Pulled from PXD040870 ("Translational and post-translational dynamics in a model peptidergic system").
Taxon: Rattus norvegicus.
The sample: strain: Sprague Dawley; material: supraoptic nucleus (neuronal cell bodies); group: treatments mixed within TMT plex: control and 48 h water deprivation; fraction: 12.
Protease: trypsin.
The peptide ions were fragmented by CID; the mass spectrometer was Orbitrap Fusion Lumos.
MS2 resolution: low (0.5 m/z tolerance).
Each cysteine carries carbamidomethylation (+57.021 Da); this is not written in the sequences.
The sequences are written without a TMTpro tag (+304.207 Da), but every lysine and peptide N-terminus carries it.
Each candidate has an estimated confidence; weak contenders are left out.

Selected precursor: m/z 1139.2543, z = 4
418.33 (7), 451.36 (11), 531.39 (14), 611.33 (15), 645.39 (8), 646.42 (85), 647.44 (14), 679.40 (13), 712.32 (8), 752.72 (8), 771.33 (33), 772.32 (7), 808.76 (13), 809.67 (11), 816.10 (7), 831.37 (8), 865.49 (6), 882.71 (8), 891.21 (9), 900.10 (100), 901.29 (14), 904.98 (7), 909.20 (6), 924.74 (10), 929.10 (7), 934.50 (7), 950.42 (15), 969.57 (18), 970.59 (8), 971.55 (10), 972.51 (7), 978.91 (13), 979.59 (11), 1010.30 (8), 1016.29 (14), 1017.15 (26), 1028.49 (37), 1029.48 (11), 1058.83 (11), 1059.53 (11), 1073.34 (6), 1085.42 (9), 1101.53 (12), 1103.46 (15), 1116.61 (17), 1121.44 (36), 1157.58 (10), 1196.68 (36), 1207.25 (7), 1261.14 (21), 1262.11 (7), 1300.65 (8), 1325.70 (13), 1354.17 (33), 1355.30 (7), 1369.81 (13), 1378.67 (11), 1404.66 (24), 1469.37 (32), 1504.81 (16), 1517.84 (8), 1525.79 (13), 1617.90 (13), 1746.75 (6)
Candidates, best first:
1) LLDPPECGNGFIETGEECDCGTPAECALEGAECCK, probability 99%
Monoisotopic mass: 4552.9757 Da
Error: +2.7 ppm
Explained intensity: 68%
Bonds covered: 24 of 34
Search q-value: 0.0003
Fragment ions:
900.10  y13 2+
646.42  b3
1028.49  y6
1196.68  y18 2+
771.33  y3
1354.17  y21 2+
1469.37  y23 2+
1404.66  y22 2+
1261.14  y19 2+
969.57  b6
1116.61  y17 2+
1504.81  b11
950.42  y14 2+
611.33  y2
531.39  b2
647.44  b3 isotope
679.40  b10 2+
1369.81  b22-H2O 2+
978.91  y15 2+
1617.90  b12
1525.79  y24 2+
1325.70  y20 2+
451.36  y1
1378.67  b22 2+
1029.48  y6 isotope
1157.58  y7
971.55  y5
1300.65  b9
970.59  b6 isotope
418.33  b1
972.51  y5 isotope
772.32  y3 isotope
816.10  y11 2+
1746.75  b13